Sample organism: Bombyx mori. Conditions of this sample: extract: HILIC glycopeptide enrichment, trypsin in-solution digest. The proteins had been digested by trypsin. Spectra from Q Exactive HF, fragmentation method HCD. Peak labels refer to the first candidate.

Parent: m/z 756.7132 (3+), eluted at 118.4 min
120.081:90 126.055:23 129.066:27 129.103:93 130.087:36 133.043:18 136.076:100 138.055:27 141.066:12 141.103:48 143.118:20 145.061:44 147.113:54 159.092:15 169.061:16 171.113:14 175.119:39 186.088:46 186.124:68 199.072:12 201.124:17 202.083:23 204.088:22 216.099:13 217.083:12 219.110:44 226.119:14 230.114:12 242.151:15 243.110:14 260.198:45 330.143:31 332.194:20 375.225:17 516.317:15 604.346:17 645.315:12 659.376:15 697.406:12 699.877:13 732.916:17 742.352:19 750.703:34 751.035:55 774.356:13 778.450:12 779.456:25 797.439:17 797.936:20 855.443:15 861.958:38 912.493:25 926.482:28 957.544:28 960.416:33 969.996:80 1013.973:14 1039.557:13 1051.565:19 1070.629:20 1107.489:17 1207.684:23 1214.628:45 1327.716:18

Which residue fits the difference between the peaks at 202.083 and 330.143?
The residue matching the gap of 128.060 is glutamine (Q), residue mass 128.059.

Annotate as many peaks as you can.
m/z 129.10: y1-H2O
m/z 130.09: y1-NH3
m/z 145.06: b2
m/z 147.11: y1
m/z 202.08: b3
m/z 243.11: internal-GGQ
m/z 260.20: y2
m/z 330.14: b4
m/z 375.23: y3
m/z 604.35: y11 2+
m/z 659.38: y6
m/z 732.92: y14 2+
m/z 750.70: precursor-H2O 3+
m/z 751.04: precursor-NH3 3+
m/z 797.44: y15 2+
m/z 797.94: y15 2+ 13C
m/z 861.96: y16 2+
m/z 926.48: y17 2+
m/z 957.54: y9
m/z 970.00: y18 2+
m/z 1070.63: y10
m/z 1207.68: y11

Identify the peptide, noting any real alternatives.
SGGQSEEEASVHLNAINAVDLK
Certainty: very high

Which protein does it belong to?
Fructose-bisphosphate aldolase (778467, A0A8R2DMD5), residues 300 to 321; the same sequence is also encoded elsewhere (other genes: 1).